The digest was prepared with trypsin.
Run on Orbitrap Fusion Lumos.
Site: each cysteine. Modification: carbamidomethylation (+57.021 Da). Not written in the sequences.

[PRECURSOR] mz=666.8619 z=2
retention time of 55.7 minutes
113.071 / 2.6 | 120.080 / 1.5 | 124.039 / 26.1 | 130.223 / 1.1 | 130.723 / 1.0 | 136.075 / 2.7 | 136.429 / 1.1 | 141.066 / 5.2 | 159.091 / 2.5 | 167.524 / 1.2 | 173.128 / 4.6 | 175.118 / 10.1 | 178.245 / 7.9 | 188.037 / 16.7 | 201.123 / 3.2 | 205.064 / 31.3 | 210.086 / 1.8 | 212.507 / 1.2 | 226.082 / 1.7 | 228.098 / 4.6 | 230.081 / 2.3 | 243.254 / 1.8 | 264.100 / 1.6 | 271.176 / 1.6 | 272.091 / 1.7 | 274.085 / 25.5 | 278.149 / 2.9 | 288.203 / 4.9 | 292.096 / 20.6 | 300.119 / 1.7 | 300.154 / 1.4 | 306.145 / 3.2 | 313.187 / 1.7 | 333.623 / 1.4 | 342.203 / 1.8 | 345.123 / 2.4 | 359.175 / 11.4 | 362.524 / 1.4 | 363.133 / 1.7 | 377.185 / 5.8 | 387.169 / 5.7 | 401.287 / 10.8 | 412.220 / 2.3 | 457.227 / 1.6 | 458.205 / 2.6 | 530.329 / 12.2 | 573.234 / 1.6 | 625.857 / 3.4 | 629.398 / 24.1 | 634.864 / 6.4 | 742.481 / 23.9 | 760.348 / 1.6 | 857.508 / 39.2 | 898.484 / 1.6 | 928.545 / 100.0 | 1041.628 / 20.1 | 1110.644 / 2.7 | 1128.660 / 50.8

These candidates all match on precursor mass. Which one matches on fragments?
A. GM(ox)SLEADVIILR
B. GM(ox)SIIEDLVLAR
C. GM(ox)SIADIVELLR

C

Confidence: near certain
Explained peaks: b2-CH4SO at 141.07, internal SI-CO at 173.13, y1 at 175.12, internal SI at 201.12, b2 at 205.06, b3-CH4SO at 228.10, a3 at 264.10, y2-NH3 at 271.18, b3-H2O at 274.09, y2 at 288.20, b3 at 292.10, internal IAD at 300.15, internal IVE at 342.20, b4-H2O at 387.17, y3 at 401.29, b5-CH4SO at 412.22, internal DIVE at 457.23, b5-H2O at 458.21, y4 at 530.33, b6-H2O at 573.23, y5 at 629.40, precursor-CH4SO^2 at 634.86, y6 at 742.48, y7 at 857.51, y8 at 928.55, y9 at 1041.63, y10-H2O at 1110.64, y10 at 1128.66